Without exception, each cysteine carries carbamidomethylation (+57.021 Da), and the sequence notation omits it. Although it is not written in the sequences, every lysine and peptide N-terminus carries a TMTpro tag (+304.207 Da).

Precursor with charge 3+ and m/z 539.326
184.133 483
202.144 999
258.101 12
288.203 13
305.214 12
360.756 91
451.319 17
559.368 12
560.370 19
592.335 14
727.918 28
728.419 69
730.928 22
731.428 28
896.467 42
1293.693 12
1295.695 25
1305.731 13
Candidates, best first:
1) SFLEDIRK	90%
Mods: only the fixed ones | Monoisotopic mass: 1614.9590 Da | Share of listed intensity explained: 8% | Bond coverage: 2 of 7 | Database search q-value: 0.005 | Measured neutral mass: 1614.956 Da
Fragment assignments: 360.756 = y3²⁺, 896.467 = b5, 451.319 = y1, 305.214 = whole tag

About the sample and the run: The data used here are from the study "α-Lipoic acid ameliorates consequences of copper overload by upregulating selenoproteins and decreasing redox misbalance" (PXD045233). The sample analysed here came from Mus musculus. Conditions of this sample: strain: 3T3-L1; material: preadipocytes; method: TMTpro labelling, no fractionation. enzyme=trypsin. These are HCD spectra.